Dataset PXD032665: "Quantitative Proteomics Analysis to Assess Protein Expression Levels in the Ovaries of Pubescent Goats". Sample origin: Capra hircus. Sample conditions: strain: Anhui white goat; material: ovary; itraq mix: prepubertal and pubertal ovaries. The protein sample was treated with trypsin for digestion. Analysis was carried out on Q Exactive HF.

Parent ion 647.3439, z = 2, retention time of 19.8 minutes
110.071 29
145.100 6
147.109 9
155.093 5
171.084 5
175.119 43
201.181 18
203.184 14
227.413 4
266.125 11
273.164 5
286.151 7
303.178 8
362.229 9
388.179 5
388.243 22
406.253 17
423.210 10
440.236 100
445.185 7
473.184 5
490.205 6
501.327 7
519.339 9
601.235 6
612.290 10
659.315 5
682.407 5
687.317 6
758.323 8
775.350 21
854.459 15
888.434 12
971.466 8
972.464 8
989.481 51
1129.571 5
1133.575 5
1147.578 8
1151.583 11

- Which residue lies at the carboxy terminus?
  That is arginine (R).

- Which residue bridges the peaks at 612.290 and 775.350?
  Peak-to-peak difference 163.060; matches tyrosine (Y), residue mass 163.063.

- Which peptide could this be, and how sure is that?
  {"(+304.21)-TIYGDHQR": "firm, 99%"}

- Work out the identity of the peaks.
  y1+ 175.12; y2+ 303.18; y3+ 440.24; y5+ 612.29; y6+ 775.35; y6++ 388.18; y7+ 888.43; b2+ 519.34; b3+ 682.41; b5+ 854.46; y2-NH3+ 286.15; y3-NH3+ 423.21; y6-NH3+ 758.32; internal HQ 266.13; Imm-H 110.07

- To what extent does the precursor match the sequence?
  The error is -3.7 ppm, given a calculated m/z of 647.3463.

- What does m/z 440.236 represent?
  m/z 440.236 = y3+; the last 3 residues (HQR), charge 1+.